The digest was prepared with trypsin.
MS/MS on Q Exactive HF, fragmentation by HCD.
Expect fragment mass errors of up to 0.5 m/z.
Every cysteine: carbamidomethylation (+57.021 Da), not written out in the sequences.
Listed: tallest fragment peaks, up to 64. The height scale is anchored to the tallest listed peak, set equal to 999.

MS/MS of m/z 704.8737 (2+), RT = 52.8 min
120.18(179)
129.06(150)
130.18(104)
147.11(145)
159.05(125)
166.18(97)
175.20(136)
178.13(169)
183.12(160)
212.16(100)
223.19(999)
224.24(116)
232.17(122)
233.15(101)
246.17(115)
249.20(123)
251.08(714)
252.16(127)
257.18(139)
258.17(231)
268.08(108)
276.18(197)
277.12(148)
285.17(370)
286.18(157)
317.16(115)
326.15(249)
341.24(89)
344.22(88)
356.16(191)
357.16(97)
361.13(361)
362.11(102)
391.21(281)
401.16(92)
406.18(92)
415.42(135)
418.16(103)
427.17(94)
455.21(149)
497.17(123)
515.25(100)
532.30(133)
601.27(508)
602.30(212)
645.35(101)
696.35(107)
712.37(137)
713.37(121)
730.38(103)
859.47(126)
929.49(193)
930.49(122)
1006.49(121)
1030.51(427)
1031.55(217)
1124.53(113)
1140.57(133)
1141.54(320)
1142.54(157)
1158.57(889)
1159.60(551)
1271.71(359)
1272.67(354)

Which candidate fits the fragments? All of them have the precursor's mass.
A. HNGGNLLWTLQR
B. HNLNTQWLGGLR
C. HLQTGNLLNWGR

C. Counting the matched b and y ions gives 5 for A, 7 for B and 11 for C.

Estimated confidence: 99%
Fragment matches:
- 159.05: immonium W
- 175.20: y1
- 223.19: a2
- 232.17: y2
- 251.08: b2
- 326.15: b6(2+)
- 361.13: b3-H2O
- 401.16: y3-NH3
- 418.16: y3
- 515.25: y4-NH3
- 532.30: y4
- 645.35: y5
- 859.47: b8-H2O
- 929.49: y8
- 930.49: y8 13C
- 1030.51: y9
- 1031.55: y9 13C
- 1140.57: y10-H2O
- 1141.54: y10-NH3
- 1142.54: y10-NH3 13C
- 1158.57: y10
- 1159.60: y10 13C
- 1271.71: y11
- 1272.67: y11 13C